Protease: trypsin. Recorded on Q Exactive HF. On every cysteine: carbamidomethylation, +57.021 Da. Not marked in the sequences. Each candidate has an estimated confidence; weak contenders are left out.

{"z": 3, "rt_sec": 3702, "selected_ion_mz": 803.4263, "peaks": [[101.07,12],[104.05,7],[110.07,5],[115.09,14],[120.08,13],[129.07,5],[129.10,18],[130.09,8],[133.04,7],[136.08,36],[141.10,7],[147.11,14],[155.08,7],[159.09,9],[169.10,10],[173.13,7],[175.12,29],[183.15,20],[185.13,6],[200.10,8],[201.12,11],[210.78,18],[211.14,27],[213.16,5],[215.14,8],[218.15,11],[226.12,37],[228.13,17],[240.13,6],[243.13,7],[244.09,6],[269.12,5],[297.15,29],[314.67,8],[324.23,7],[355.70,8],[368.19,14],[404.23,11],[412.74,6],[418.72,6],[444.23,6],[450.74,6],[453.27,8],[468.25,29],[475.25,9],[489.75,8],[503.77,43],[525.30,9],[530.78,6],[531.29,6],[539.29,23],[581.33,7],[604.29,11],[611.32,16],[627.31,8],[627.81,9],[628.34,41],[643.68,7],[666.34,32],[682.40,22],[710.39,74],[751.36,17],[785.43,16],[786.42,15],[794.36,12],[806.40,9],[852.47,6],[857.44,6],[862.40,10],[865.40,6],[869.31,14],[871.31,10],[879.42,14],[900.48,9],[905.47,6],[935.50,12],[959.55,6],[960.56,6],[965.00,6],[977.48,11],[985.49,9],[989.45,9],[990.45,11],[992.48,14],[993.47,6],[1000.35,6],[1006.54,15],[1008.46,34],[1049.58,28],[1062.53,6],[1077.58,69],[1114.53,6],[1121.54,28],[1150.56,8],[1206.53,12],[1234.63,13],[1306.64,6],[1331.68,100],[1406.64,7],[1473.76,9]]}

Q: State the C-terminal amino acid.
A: It is lysine (K).

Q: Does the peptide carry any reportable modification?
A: No.

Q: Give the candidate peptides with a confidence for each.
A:
1) VGRPSNVPQAAPLIEQFEQEAK (99%)

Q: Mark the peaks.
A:
101.07: immonium Q
120.08: immonium F
129.10: a2
130.09: y1-NH3
141.10: int AP-CO
147.11: y1
169.10: int AP
183.15: int PL-CO
200.10: int QA
201.12: y2-NH3
211.14: int PL
215.14: int IE-CO
218.15: y2
226.12: int PQ
240.13: int AAP
243.13: int IE
297.15: int PQA
324.23: int PLI
355.70: b7++
368.19: int PQAA
404.23: b8++
453.27: int PLIE
468.25: b9++
475.25: y4
503.77: b10++
539.29: b11++
581.33: int PLIEQ
604.29: y5
611.32: b6
666.34: y11++
682.40: a7
710.39: b7
751.36: y6
862.40: y7-NH3
879.42: y7
935.50: b9
990.45: y8-H2O
1006.54: b10
1008.46: y8
1049.58: a11
1077.58: b11
1121.54: y9
1234.63: y10
1331.68: y11
1473.76: y13

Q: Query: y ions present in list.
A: y1, y2, y4, y5, y6, y7, y8, y9, y10, y11 and y13.